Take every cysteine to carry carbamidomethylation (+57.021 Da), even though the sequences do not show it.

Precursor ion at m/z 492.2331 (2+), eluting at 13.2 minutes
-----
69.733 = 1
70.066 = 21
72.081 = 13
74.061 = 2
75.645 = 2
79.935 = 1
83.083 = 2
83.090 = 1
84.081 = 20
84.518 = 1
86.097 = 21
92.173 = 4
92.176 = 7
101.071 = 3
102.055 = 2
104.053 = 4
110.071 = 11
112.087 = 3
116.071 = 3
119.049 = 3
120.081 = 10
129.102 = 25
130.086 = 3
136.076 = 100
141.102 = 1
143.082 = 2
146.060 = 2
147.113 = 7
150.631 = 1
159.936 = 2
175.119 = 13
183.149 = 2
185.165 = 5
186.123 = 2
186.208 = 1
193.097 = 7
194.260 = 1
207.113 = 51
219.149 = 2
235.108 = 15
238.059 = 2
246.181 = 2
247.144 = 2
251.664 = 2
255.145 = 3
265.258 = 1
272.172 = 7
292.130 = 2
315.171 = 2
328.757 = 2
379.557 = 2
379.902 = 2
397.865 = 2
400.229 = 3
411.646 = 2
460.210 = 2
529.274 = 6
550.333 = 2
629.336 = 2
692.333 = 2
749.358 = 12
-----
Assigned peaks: y1 +R = 175.119 | y2 +P = 272.172 | y3 +Q = 400.229 | y4 +E = 529.274 | y5 +Y = 692.333 | y6 +G = 749.358 | b2 +YA = 235.108 | b3 +G = 292.130 | y2-NH3 = 255.145 | a2 = 207.113 | immonium P = 70.066 | immonium Q = 101.071 | immonium E = 102.055 | immonium R-NH3 = 112.087 | immonium Y = 136.076
Ranking:
  YAGYEQPR (99%)
Chemical formula: C44H62N12O14
Calculated mass: 982.4508 Da
Precursor mass error: +0.8 ppm
Share of listed intensity explained: 56%
Source protein: Ornithine carbamoyltransferase (argI, B6EMS6)
Precursor neutral mass: 982.452 Da
Order taken from the database: Y1-A2

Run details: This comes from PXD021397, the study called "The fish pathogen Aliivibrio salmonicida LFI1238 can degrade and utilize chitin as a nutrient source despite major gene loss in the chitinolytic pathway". Sample organism: Aliivibrio salmonicida LFI1238. The sample: strain: LFI1238; medium: minimal medium with 1% beta-chitin as sole carbon source; time: mid-exponential phase. Proteolytic enzyme: trypsin. These are HCD spectra acquired on Q Exactive.